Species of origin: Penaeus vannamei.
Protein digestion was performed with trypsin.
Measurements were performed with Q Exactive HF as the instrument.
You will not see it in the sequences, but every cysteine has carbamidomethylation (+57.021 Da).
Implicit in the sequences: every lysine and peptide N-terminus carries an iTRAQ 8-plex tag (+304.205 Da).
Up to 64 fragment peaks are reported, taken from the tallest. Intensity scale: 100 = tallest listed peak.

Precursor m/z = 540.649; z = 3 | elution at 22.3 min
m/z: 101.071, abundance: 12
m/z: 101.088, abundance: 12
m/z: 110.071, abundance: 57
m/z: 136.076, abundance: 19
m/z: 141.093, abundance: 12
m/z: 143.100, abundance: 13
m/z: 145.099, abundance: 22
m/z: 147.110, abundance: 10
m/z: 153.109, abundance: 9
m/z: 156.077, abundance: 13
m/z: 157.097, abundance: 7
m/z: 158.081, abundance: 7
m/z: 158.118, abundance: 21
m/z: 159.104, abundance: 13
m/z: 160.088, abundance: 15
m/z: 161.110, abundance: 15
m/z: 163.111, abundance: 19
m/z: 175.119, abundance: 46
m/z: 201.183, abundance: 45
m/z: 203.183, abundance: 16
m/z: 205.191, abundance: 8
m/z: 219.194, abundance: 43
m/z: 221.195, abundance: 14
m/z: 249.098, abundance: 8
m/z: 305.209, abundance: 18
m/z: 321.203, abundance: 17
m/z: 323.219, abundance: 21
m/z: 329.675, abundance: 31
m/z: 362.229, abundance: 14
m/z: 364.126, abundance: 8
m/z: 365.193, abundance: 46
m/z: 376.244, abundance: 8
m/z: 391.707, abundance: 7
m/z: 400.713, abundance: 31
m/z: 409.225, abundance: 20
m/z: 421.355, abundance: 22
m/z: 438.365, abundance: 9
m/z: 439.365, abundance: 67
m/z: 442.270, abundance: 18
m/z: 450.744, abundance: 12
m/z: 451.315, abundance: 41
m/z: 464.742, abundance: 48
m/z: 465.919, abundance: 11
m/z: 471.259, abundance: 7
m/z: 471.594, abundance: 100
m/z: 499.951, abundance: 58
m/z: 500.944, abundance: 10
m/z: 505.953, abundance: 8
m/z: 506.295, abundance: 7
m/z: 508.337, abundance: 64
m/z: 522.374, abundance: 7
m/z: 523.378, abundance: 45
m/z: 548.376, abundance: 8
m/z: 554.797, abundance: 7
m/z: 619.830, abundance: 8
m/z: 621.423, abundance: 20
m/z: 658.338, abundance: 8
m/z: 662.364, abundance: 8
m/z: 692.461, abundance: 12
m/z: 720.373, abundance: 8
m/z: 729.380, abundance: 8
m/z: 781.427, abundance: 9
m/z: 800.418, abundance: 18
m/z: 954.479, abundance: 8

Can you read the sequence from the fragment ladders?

Precursor at m/z 540.649 and 3+, hence neutral mass 1618.925 Da.

Reading from the C-terminal end, the y series starts at water plus a proton (19.018):
y1 451.315: +432.297 = K(+304.21)
y2 508.337: +57.022 = G
y3 621.423: +113.086 = L/I
y4 692.461: +71.038 = A
From the last y ion up to MH+: 927.47 = a gap, not read here

The b series goes from the N-terminus, and its starting value is a proton (1.007):
b1 442.270: +441.263 = H with the terminal +304.21
b3 658.338: +216.068 = tentatively D + T, or E + S, order unknown
b4 729.380: +71.042 = A
b5 800.418: +71.038 = A

From b 800.418, y 692.461 and the neutral mass: 128.06 = Q

Reading, N- to C-terminus: H{216.068}AAQALGK (unresolved stretches are given as masses). L stands for leucine or isoleucine, which have the same mass.

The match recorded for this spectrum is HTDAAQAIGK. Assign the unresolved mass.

216.068 = TD (calculated 216.075)
Total: 1618.925 Da calculated, 1618.925 Da from the precursor.

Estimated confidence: 0.99
Fragment annotation: 451.315 = y1, 508.337 = y2, 621.423 = y3, 692.461 = y4, 442.270 = b1, 658.338 = b3, 329.675 = b3++, 729.380 = b4, 365.193 = b4++, 800.418 = b5, 400.713 = b5++, 464.742 = b6++, 391.707 = b5-H2O++, 101.071 = imm(Q), 110.071 = imm(H), 305.209 = whole tag